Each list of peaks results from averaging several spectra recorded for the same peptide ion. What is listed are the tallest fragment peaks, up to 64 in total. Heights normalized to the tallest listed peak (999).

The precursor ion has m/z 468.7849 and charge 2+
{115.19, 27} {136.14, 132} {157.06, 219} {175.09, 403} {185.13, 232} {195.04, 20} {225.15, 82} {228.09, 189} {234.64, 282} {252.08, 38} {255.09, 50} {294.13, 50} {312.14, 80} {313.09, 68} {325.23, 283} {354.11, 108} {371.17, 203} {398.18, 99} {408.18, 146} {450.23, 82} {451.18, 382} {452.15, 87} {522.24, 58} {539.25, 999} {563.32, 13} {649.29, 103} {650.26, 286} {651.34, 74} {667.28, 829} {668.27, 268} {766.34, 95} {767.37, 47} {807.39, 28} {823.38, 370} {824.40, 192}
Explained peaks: 157.06 = y1-H2O, 175.09 = y1, 234.64 = y4++, 252.08 = b3-H2O, 354.11 = y3-NH3, 371.17 = y3, 398.18 = b4, 450.23 = y4-H2O, 451.18 = b5-H2O or y4-NH3, 522.24 = y5-NH3, 539.25 = y5, 649.29 = y6-H2O, 650.26 = y6-NH3, 651.34 = y6-NH3 M+1, 667.28 = y6, 668.27 = y6 M+1, 766.34 = y7, 767.37 = y7 M+1, 823.38 = y8, 824.40 = y8 M+1
Leading candidate: LGVQAPPVR (high)
Backbone bonds with an ion: 7 of 8

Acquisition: Sample source (organism): Zea mays. Fragmentation: HCD. Fragment m/z values are accurate only to about 0.5.